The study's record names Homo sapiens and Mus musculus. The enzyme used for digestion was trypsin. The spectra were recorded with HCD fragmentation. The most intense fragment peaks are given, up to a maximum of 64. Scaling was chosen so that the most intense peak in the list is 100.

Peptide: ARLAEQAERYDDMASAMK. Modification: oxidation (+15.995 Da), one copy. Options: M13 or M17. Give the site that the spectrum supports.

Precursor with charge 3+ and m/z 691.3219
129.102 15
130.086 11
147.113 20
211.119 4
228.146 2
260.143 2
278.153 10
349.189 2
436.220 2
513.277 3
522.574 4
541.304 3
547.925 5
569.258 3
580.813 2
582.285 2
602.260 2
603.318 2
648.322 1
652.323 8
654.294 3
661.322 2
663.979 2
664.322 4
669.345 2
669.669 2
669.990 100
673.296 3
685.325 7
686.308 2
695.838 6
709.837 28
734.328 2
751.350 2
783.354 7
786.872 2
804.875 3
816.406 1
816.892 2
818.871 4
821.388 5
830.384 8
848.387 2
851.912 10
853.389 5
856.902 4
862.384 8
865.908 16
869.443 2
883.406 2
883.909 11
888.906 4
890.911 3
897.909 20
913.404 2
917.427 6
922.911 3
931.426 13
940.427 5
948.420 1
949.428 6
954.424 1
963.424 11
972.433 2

With the modification on M13 there is a fit to y2+ at 278.153, b15++ at 862.384 and b16++ at 897.909; with it on M17 there is not. Site assignment: M13 (ARLAEQAERYDDM(ox)ASAMK).

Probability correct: 0.99
Ion assignments:
y1+: 147.113
y2+: 278.153
y3+: 349.189
y4+: 436.220
y6+: 654.294
y10++: 602.260
y16++: 922.911
b2+: 228.146
b5+: 541.304
b8+: 869.443
b9++: 513.277
b11++: 652.323
b12++: 709.837
b13++: 783.354
b14++: 818.871
b15++: 862.384
b16++: 897.909
b17++: 963.424
y1-H2O+: 129.102
y1-NH3+: 130.086
y2-H2O+: 260.143
y16-CH4SO++: 890.911
b2-NH3+: 211.119
b15-H2O++: 853.389
b16-H2O++: 888.906
b17-H2O++: 954.424
precursor-CH4SO+++: 669.990
precursor-H2O+++: 685.325